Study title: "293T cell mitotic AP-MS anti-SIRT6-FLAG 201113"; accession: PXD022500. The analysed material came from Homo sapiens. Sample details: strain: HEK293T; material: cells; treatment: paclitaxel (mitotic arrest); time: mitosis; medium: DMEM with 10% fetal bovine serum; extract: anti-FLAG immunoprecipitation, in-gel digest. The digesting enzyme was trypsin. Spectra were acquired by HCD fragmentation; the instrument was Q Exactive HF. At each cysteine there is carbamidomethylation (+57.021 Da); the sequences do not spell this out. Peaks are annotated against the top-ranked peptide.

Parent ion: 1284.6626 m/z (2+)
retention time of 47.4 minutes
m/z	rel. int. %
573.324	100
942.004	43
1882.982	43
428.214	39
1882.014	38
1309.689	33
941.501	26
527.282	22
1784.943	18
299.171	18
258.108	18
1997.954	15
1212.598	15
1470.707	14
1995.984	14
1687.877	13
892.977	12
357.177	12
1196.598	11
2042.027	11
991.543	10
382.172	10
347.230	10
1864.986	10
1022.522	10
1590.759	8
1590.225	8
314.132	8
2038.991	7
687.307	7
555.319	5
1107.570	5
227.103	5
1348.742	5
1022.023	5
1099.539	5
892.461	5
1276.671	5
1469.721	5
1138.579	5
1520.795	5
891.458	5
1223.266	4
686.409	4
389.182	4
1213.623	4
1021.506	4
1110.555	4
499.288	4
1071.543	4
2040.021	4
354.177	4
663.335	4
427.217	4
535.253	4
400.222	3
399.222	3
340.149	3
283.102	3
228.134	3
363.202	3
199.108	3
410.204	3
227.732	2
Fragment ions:
ion	m/z
y3	347.230
y5	573.324
y6	686.409
y9	991.543
y16	1687.877
y17	1784.943
y17(2+)	892.977
y18	1882.014
y18(2+)	941.501
y19	2042.027
y19(2+)	1021.506
b3	299.171
b4	428.214
b5	527.282
b6	687.307
b19	1995.984
y5-H2O	555.319
y18-NH3	1864.986
b4-H2O	410.204
a4	400.222
a5	499.288
int. PE-CO	199.108
int. PE	227.103
int. VQ	228.134
int. QE	258.108
int. PES	314.132
int. VQE	357.177
int. PPPA	363.202
int. IPES	427.217
int. PPPAGD	535.253
y18(2+) 13C	942.004
Rank 1: AVQEVCPPPAGDKLDSFAIPESLK (good)
Error: +6.4 ppm | Bonds covered: 10 of 23 | Protein's organism: Homo sapiens | Precursor neutral mass: 2567.311 Da